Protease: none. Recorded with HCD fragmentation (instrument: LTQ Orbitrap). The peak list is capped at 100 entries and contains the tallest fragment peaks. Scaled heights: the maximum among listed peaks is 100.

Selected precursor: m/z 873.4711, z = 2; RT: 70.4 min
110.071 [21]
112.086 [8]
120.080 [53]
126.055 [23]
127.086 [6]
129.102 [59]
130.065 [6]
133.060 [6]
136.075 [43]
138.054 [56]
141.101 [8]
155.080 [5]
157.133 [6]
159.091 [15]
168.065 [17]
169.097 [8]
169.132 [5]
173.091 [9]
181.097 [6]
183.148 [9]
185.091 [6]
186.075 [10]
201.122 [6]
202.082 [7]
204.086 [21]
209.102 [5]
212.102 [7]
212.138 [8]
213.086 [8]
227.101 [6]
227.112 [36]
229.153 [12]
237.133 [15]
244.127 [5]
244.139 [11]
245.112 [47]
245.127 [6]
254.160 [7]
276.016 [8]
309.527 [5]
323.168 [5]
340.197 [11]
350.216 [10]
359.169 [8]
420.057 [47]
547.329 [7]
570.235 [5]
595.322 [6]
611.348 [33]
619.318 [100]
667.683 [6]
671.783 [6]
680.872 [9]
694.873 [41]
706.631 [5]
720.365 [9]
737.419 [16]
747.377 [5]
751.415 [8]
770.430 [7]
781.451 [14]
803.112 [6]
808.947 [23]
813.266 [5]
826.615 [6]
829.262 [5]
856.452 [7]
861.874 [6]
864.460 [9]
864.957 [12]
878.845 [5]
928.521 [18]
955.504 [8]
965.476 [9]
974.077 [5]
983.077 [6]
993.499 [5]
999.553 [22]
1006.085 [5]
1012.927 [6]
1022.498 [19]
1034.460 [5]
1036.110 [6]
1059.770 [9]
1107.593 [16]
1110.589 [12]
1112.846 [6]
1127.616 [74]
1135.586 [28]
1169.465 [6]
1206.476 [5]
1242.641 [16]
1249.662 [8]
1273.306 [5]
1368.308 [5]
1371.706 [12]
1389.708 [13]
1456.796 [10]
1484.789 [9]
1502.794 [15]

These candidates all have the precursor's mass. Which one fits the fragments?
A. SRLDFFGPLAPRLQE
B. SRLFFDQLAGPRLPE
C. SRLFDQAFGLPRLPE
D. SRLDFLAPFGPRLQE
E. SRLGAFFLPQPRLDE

Choose C, SRLFDQAFGLPRLPE. b and y ions matched: 5 for A, 9 for B, 17 for C, 5 for D and 3 for E.

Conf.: 99%
Labelled peaks: 619.318 b5, 1127.616 y10, 120.080 Imm-F, 245.112 y2, 694.873 b12²⁺, 227.112 b2-NH3, 611.348 y5, 1135.586 b10, 999.553 y9, 1022.498 b9, 928.521 y8, 1107.593 a10, 1242.641 y11, 1502.794 y13, 781.451 y7, 1389.708 y12, 864.957 precursor-NH3²⁺, 1110.589 y10-NH3, 1371.706 b12-NH3, 244.139 b2, 340.197 b3-NH3, 965.476 b8, 1484.789 b13-NH3, 864.460 precursor-H2O²⁺, 112.086 Imm-R-NH3, 751.415 b13²⁺, 254.160 internal-PR, 227.101 y2-H2O, 747.377 b6